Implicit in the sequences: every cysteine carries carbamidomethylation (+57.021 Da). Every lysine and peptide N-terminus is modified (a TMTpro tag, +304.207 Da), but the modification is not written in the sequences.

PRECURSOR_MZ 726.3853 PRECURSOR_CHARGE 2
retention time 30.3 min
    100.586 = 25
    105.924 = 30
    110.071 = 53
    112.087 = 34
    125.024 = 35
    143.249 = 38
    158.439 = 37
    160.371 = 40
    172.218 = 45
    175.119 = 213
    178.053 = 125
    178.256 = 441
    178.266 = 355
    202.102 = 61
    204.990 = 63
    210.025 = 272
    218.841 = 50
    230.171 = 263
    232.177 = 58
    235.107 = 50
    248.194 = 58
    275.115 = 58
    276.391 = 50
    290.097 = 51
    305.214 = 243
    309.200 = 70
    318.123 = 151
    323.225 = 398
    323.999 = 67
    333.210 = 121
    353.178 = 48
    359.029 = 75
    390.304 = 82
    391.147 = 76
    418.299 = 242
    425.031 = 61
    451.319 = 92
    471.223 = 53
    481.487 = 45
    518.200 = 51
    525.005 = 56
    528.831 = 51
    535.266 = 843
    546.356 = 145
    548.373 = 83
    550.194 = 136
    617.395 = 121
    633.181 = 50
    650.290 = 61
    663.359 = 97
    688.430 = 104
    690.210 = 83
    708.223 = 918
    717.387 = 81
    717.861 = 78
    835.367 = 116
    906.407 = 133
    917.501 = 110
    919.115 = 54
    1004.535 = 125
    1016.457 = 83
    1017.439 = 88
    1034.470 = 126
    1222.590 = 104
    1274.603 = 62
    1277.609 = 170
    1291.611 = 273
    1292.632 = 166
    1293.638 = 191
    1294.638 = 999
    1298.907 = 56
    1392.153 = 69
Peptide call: LQAANDSICR
Estimated probability: 0.99
Modified residues: only the fixed ones | Chemical formula: C53[13C]7H103N17[15N]2O20S | Theoretical neutral mass: 1450.7523 Da | Matched intensity: 31% | Protein: Biogenesis of lysosome-related organelles complex 1 subunit 5 (Bloc1s5, Q8R015) | Residues whose order the peaks leave open: I8-C9
Explained peaks: 175.12: y1; 535.27: y4; 650.29: y5; 835.37: y7; 906.41: y8; 1034.47: y9; 418.30: b1; 546.36: b2; 617.40: b3; 688.43: b4; 917.50: b6; 1004.54: b7; 318.12: y2-17; 1016.46: y9-18; 1017.44: y9-17; 390.30: a1; 717.39: precursor-18^2+; 717.86: precursor-17^2+; 112.09: Imm-R-17; 305.21: tag ion

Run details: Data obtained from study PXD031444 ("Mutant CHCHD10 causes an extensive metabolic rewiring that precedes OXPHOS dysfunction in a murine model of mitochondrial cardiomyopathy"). Sample source (organism): Mus musculus. Conditions of this sample: material: heart. The sample was digested using trypsin. Tandem mass spectra were obtained on Orbitrap Fusion Lumos by means of HCD fragmentation.